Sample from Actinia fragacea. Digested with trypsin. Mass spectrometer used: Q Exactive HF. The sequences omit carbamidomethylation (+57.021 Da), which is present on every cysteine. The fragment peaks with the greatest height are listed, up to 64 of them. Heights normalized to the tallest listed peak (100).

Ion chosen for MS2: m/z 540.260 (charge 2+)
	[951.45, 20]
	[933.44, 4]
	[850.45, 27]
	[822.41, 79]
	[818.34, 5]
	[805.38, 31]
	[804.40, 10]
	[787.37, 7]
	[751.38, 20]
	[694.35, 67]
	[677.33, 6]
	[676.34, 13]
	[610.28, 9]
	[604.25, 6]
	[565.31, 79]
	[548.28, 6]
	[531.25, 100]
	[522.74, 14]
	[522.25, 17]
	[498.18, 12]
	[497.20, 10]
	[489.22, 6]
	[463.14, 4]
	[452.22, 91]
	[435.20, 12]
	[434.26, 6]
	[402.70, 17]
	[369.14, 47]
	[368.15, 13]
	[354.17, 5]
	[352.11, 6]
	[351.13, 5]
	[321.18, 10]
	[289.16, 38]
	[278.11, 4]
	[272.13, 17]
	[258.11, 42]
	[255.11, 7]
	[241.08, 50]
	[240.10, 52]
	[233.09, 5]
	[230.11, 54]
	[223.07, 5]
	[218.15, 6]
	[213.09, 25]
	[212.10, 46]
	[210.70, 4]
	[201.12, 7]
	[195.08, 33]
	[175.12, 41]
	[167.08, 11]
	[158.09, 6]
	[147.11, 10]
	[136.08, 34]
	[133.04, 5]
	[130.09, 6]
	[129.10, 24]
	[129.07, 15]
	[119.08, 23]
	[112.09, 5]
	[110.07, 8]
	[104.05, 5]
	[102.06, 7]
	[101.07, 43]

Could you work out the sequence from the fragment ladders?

A neutral mass of 1078.505 Da follows from the precursor at m/z 540.260 with charge 2+.

y ions read from the C-terminal end; the starting point is water plus a proton (19.018):
y1 175.12: +156.10 = R
y2 289.16: +114.04 = N
y3 452.22: +163.06 = Y
y4 565.31: +113.09 = L/I
y5 694.35: +129.04 = E
y6 822.41: +128.06 = Q
y7 951.45: +129.04 = E
Step from the last y ion to MH+: 128.06 = Q

Matched to QEQELYNR, 1078.504 Da calc. The steps do not tell L from I, so the letters chosen there are not shown by the ladders.

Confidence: 99%
Fragment matches:
175.12  y1+
289.16  y2+
452.22  y3+
565.31  y4+
694.35  y5+
822.41  y6+
951.45  y7+
258.11  b2+
158.09  y1-NH3+
272.13  y2-NH3+
435.20  y3-NH3+
548.28  y4-NH3+
676.34  y5-H2O+
804.40  y6-H2O+
805.38  y6-NH3+
402.70  y6-H2O++
933.44  y7-H2O+
240.10  b2-H2O+
241.08  b2-NH3+
368.15  b3-H2O+
369.14  b3-NH3+
497.20  b4-H2O+
498.18  b4-NH3+
610.28  b5-H2O+
101.07  a1+
230.11  a2+
531.25  precursor-H2O++
278.11  YN internal
102.06  imm E
112.09  imm R-NH3
136.08  imm Y